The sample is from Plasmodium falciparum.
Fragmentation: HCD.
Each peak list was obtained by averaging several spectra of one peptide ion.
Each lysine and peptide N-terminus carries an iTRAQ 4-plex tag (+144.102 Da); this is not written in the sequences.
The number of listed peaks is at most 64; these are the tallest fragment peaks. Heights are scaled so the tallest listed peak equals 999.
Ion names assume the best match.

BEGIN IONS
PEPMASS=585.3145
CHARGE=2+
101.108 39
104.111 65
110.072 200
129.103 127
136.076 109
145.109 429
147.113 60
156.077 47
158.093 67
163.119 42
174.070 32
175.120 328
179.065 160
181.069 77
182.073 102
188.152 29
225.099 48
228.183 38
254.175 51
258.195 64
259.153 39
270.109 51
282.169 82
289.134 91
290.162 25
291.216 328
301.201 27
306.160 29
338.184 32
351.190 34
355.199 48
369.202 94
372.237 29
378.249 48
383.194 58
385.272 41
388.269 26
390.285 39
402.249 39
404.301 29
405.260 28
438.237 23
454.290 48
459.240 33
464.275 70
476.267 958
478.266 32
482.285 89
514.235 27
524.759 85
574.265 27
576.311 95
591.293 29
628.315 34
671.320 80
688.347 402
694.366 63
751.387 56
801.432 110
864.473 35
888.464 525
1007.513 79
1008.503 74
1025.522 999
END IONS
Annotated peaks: {"110.072": "imm(H)", "145.109": "whole tag", "158.093": "y1-NH3", "175.120": "y1", "254.175": "a1", "270.109": "internal PDG", "282.169": "b1", "289.134": "y2-NH3", "306.160": "y2", "351.190": "b2-H2O", "369.202": "b2", "383.194": "internal LPDG", "454.290": "a3", "459.240": "y4-NH3", "464.275": "b3-H2O", "476.267": "y4", "482.285": "b3", "514.235": "internal PDGLM", "574.265": "y5-NH3", "576.311": "precursor-H2O++", "591.293": "y5", "671.320": "y6-NH3", "688.347": "y6", "694.366": "b5", "751.387": "b6", "801.432": "y7", "864.473": "b7", "888.464": "y8"}
Proposed sequence: HSLPDGLMR
How sure: 99%
Chemical formula: C47[13C]3H84N15[15N]O14S
Protein: Adenosylhomocysteinase (PFE1050w, P50250)
Protein positions: 241-249
Taxon: Plasmodium falciparum